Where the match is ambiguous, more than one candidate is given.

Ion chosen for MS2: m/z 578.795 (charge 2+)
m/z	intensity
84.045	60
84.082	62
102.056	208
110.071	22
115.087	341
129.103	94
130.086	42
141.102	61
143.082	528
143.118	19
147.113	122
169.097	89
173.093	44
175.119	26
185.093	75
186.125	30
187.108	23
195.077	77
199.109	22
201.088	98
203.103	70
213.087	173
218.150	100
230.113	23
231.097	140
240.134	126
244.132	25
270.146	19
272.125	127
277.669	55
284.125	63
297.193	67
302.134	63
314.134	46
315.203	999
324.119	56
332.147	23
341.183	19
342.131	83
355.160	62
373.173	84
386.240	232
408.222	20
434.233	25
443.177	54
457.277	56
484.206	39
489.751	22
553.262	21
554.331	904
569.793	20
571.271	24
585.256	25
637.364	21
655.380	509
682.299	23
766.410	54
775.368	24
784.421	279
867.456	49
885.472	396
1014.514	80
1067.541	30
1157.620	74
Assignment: AAETETPAAPAK
Match confidence: 99%
Monoisotopic mass: 1155.5772 Da
Matched intensity: 91%
Assignments:
84.05: E-H2O immonium
84.08: K-NH3 immonium
102.06: E immonium
115.09: a2
129.10: y1-H2O
130.09: y1-NH3
141.10: internal PA-CO
143.08: b2
147.11: y1
169.10: internal PA
173.09: internal AE-CO
199.11: internal TP
201.09: internal AE
203.10: internal ET-CO
213.09: internal ET-H2O
218.15: y2
231.10: internal ET
240.13: internal PAA
244.13: a3
270.15: internal TPA
272.13: b3
277.67: y6²⁺
284.13: internal AET-H2O
297.19: y3-H2O
302.13: internal AET
314.13: internal TET-H2O
315.20: y3
332.15: internal TET
341.18: internal TPAA
355.16: b4-H2O
373.17: b4
386.24: y4
408.22: internal PAAPA
434.23: y9-H2O²⁺
457.28: y5
484.21: b5-H2O
554.33: y6
569.79: precursor-H2O²⁺
585.26: b6-H2O
637.36: y7-H2O
655.38: y7
766.41: y8-H2O
784.42: y8
867.46: y9-H2O
885.47: y9
1014.51: y10
1067.54: y11-H2O

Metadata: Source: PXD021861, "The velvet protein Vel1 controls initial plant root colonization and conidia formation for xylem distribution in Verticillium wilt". Sampled organism(s): Verticillium dahliae JR2. Recorded for this sample: strain: JR2; material: mycelium; medium: potato dextrose medium; time: 72 h growth; extract: GFP-Trap affinity pull-down. Digestion: trypsin. MS instrument: Q Exactive HF. Fragment peaks have been charge-reduced to 1+ wherever their charge could be determined.